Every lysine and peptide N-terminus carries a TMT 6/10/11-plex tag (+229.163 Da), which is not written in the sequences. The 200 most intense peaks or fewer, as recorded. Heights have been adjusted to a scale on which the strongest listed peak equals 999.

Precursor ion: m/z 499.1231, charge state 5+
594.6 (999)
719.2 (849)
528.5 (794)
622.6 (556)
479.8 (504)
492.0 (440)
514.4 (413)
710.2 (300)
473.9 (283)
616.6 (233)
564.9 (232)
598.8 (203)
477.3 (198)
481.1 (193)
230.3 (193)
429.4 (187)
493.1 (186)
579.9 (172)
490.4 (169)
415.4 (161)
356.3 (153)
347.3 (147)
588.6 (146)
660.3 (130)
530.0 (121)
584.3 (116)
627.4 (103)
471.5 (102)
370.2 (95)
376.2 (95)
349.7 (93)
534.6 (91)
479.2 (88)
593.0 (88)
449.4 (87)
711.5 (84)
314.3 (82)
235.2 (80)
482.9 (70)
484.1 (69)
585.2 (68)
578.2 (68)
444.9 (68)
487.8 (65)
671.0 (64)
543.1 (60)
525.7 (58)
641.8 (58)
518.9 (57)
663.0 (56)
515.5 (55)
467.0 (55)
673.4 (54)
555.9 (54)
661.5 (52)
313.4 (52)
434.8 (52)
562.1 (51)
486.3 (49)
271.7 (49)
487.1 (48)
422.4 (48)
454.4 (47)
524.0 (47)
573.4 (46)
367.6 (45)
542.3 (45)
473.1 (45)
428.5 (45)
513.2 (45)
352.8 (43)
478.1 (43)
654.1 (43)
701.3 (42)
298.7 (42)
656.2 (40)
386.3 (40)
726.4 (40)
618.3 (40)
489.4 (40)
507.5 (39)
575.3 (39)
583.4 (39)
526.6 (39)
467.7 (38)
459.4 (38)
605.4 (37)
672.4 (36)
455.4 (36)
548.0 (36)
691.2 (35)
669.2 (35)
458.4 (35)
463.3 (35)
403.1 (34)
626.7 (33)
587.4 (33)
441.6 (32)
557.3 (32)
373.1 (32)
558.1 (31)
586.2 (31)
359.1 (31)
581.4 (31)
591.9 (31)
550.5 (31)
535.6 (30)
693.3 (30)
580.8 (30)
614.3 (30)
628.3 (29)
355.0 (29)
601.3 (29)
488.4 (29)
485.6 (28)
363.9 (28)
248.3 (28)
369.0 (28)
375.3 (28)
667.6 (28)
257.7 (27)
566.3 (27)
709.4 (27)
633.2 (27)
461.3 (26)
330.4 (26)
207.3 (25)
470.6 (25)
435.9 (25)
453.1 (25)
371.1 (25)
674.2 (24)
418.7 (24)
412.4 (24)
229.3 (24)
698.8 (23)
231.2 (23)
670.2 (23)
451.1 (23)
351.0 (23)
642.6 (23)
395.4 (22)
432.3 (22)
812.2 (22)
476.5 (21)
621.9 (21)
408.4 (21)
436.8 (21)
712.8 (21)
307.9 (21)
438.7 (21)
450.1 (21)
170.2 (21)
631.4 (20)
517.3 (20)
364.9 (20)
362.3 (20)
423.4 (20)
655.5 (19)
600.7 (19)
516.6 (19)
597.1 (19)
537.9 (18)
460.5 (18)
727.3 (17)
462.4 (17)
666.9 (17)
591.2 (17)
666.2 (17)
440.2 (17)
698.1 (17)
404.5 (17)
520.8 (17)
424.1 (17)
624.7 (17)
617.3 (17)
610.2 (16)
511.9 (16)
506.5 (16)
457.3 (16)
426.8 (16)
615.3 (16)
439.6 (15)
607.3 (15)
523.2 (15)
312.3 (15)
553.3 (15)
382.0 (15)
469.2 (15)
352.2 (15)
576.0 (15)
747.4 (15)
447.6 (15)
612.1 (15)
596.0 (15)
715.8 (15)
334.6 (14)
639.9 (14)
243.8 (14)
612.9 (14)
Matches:
- GQVLAKPGTIKPHTK, very high
Elemental formula: C103[13C]16H203N25[15N]4O27; Mass error: -1.2 ppm; Matched intensity: 36%; Bond coverage: 7 of 14
Assigned peaks: b11^3 at 594.6 | y9^2 at 719.2 | b6^2 at 528.5 | y11^3 at 622.6 | y9^3 at 479.8 | b3 at 514.4 | y2 at 477.3 | b2 at 415.4 | y4^2 at 356.3 | y12^3 at 660.3 | b4 at 627.4 | y1 at 376.2 | y4 at 711.5 | b3 isotope at 515.5 | b4 isotope at 628.3

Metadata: The enzyme used for digestion was trypsin. The spectra come from Orbitrap Fusion Lumos, and fragmentation was by CID. MS2 resolution: low (0.5 m/z tolerance).